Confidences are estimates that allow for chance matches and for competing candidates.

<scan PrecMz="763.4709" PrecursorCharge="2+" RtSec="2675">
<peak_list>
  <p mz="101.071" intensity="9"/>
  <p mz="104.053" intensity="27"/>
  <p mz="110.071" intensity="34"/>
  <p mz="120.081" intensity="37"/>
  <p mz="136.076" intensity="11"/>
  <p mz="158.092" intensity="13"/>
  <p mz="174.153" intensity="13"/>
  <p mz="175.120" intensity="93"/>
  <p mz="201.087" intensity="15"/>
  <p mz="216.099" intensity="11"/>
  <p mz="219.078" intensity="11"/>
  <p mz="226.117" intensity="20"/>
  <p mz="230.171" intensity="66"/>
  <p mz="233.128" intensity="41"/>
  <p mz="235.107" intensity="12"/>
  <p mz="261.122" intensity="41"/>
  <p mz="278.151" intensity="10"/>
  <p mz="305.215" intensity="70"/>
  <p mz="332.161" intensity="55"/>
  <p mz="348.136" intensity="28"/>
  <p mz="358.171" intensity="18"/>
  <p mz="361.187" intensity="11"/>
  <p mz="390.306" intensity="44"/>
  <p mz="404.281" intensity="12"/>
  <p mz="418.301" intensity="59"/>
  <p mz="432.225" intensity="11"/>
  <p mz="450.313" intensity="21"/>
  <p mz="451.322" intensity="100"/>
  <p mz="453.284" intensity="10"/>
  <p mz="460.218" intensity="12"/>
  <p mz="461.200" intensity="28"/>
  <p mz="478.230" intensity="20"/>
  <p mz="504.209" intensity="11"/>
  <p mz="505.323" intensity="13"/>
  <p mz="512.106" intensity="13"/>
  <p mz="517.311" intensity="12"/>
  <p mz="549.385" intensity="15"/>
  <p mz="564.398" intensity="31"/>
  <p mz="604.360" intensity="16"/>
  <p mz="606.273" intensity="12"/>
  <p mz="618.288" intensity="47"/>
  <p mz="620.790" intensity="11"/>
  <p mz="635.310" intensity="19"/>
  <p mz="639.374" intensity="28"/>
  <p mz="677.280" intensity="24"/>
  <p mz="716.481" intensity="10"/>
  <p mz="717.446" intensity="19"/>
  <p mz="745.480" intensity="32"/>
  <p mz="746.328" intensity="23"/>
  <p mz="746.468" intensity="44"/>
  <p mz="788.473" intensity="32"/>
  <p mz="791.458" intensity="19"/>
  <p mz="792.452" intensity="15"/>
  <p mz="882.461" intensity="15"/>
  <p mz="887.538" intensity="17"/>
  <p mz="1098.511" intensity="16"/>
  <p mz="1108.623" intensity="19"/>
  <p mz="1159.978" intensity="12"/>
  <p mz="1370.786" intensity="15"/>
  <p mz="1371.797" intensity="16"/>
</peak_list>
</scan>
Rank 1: [TMTpro]-LGELAVGMK[TMTpro], highly likely, 95%
PTMs: a TMTpro tag on the N-terminus and a TMTpro tag on K9; Chemical formula: C56[13C]14H122N12[15N]4O18S; Monoisotopic mass: 1524.9195 Da; Intensity explained: 31%; Bonds covered: 6 of 8; Source protein: Zinc finger and BTB domain containing 16 (Zbtb16, Q3UQ17); Species: Mus musculus; Measured neutral mass: 1524.927 Da
Peak identities:
104.053	Imm-M
305.215	whole tag
390.306	a1
418.301	b1
451.322	y1
453.284	y6-NH3²⁺
517.311	y7-H2O²⁺
604.360	b3
639.374	y3
717.446	b4
788.473	b5
792.452	y5-NH3
887.538	b6
1108.623	y8

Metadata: The origin of the sample is Mus musculus. Experimental condition: material: medial prefrontal cortex. Digestion protease: trypsin. Data acquired on Orbitrap Fusion Lumos.